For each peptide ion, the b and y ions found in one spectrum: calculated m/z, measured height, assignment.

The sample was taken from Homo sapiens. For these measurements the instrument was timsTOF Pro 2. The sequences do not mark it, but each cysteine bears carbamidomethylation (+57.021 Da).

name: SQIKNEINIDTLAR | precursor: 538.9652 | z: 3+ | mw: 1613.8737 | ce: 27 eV
#m/z (Th),Relative intensity,Annotation
460.288,48,y4
575.315,100,y5
688.399,44,y6
700.362,25,b6
802.442,47,y7
813.446,12,b7
1044.568,25,y9

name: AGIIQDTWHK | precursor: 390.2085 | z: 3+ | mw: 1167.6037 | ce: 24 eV
#m/z (Th),Relative intensity,Annotation
284.172,62,y2
464.238,44,y7++
470.251,22,y3
571.299,52,y4
686.326,100,y5
814.384,20,y6
927.468,26,y7

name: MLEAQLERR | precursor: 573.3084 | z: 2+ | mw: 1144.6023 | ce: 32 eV
#m/z (Th),Relative intensity,Annotation
245.132,96,b2
331.220,56,y2
374.174,79,b3
445.212,42,b4
460.263,73,y3
573.347,100,y4
686.354,21,b6
701.405,60,y5
772.442,21,y6
901.485,27,y7
971.498,90,b8

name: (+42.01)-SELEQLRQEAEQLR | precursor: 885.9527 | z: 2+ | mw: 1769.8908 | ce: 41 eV
#m/z (Th),Relative intensity,Annotation
259.092,43,b2
288.203,93,y2
372.177,64,b3
416.262,77,y3
501.219,57,b4
545.304,62,y4
616.341,88,y5
629.278,100,b5
742.362,39,b6
745.384,50,y6
898.463,18,b7
1026.521,52,b8
1155.564,39,b9
1226.601,38,b10
1355.644,89,b11
1399.729,20,y11
1483.702,88,b12
1596.786,41,b13

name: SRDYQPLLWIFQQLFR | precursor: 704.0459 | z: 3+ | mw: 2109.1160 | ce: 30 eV
#m/z (Th),Relative intensity,Annotation
374.175,21,b6++
435.271,10,y3
487.259,100,b8++
563.330,36,y4
580.298,55,b9++
650.289,64,b5
691.389,57,y5
838.433,50,b13++
838.457,33,y6
860.426,9,b7
951.541,10,y7
973.510,22,b8
1137.620,30,y8
1159.589,20,b9
1250.704,18,y9

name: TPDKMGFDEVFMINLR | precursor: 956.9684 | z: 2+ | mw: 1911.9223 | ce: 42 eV
#m/z (Th),Relative intensity,Annotation
288.203,38,y2
314.135,48,b3
402.246,64,y3
442.230,71,b4
515.330,59,y4
573.270,91,b5
630.292,75,b6
646.370,100,y5
777.360,18,b7
793.439,45,y6
1021.550,71,y8
1120.498,20,b10
1136.577,55,y9
1283.645,43,y10
1340.667,54,y11
1398.607,43,b12
1471.707,100,y12
1511.691,18,b13
1599.802,43,y13

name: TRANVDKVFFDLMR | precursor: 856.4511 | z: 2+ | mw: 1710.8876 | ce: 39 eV
#m/z (Th),Relative intensity,Annotation
419.243,31,y3
657.331,83,b6
1055.571,31,y8
1454.746,100,y12
1537.783,83,b13

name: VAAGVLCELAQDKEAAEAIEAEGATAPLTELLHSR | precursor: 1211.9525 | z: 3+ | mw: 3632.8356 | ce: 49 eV
#m/z (Th),Relative intensity,Annotation
262.151,44,y2
399.210,76,y3
511.324,36,b6
512.294,100,y4
625.378,16,y5
683.378,40,y13++
754.421,97,y6
800.397,68,b8
1035.015,13,b20++
1065.605,29,y9
1070.533,60,b21++
1136.642,13,y10
1199.084,75,b24++
1237.690,37,y11
1484.741,20,b14
1505.240,31,b30++
1565.828,28,y15

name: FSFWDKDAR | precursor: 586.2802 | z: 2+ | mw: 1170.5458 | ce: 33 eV
#m/z (Th),Relative intensity,Annotation
235.108,100,b2
246.156,33,y2
361.183,11,y3
489.278,54,y4
568.255,39,b4
604.305,99,y5
790.384,48,y6
937.453,65,y7
1024.485,10,y8

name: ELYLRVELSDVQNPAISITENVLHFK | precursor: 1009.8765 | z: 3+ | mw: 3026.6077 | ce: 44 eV
#m/z (Th),Relative intensity,Annotation
294.181,18,y2
431.240,60,y3
544.324,64,y4
552.308,35,b9++
594.325,13,y10++
609.822,13,b10++
650.867,35,y11++
734.912,100,y13++
774.451,60,b6
791.933,66,y14++
828.933,64,b14++
855.962,13,y15++
886.478,26,y7
903.493,34,b7
987.526,73,y8
1016.578,34,b8
1071.576,81,b19++
1100.610,14,y9
1187.642,39,y10
1218.636,39,b10
1300.726,55,y11
1317.705,70,b11
1441.258,45,b25++
1445.763,32,b12
1559.806,35,b13

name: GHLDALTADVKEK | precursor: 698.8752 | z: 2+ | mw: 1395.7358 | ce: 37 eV
#m/z (Th),Relative intensity,Annotation
308.172,50,b3
404.250,36,y3
423.199,40,b4
494.236,69,b5
503.319,29,y4
607.320,36,b6
790.430,62,y7
894.432,31,b9
903.515,29,y8
974.552,100,y9
993.500,69,b10
1089.579,50,y10
1202.663,14,y11